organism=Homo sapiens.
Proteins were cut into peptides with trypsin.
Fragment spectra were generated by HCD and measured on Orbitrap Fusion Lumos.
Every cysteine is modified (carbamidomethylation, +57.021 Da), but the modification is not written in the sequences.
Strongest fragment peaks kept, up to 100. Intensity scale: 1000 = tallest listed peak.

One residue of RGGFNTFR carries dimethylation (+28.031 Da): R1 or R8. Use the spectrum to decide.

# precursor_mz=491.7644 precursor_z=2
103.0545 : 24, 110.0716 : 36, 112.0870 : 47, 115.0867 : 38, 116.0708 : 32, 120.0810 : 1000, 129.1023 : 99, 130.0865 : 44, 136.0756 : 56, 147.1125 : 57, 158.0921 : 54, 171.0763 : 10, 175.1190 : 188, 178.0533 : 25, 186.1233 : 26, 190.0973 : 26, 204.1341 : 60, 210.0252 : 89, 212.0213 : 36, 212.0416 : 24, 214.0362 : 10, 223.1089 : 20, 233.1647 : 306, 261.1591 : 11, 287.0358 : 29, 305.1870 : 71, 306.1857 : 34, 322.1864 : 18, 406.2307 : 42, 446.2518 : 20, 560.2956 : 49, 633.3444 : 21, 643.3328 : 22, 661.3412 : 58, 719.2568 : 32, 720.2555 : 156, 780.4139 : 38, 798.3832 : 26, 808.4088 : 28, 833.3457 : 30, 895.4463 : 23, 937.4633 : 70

site: R1 | peptide: R[Dimethyl]GGFNTFR. The site that agrees with y1 at 175.1190, b5 at 560.2956 and b6 at 661.3412 is R1 and not R8.

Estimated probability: 90%
Annotated peaks:
* 175.1190 = y1
* 322.1864 = y2
* 798.3832 = y7
* 446.2518 = b4
* 560.2956 = b5
* 661.3412 = b6
* 808.4088 = b7
* 158.0921 = y1-NH3
* 643.3328 = b6-H2O
* 633.3444 = a6
* 780.4139 = a7
* 112.0870 = imm(R-NH3)
* 120.0810 = imm(F)